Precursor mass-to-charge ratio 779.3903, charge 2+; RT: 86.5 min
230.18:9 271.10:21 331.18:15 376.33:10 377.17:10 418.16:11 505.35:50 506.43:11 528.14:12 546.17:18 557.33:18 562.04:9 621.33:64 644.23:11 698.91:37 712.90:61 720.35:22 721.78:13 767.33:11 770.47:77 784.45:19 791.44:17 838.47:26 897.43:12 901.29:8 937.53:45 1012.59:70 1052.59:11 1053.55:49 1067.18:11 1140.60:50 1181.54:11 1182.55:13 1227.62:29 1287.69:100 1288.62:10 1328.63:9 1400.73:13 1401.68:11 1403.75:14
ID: [TMT6plex]-TPELNLDQFHD
Probability: 99%
Also possible: none
Molecular formula: C66[13C]4H105N16[15N]O23; Calculated monoisotopic mass: 1556.7674 Da; Precursor error: -0.9 ppm; Share of listed intensity explained: 54%; Bonds covered: 8 of 10; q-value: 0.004; Protein match: Calnexin (CANX, P27824); Organism: Homo sapiens; Observed mass: 1556.766 Da; Specificity: one end was not made by the enzyme
Fragment ions: 271.10 y2; 331.18 b1; 418.16 y3; 528.14 y4-H2O; 546.17 y4; 557.33 b3; 644.23 y5-NH3; 712.90 b10(2+); 767.33 b5-NH3; 770.47 precursor-H2O(2+); 784.45 b5; 897.43 b6; 1012.59 b7; 1140.60 b8; 1227.62 y10; 1287.69 b9; 1288.62 b9 13C

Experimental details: Organism of origin: Homo sapiens. Conditions of this sample: fraction: 18. Protease for the digest: trypsin. Fragmentation by CID; spectra measured on Orbitrap Fusion Lumos. Fragment tolerance: 0.5 m/z.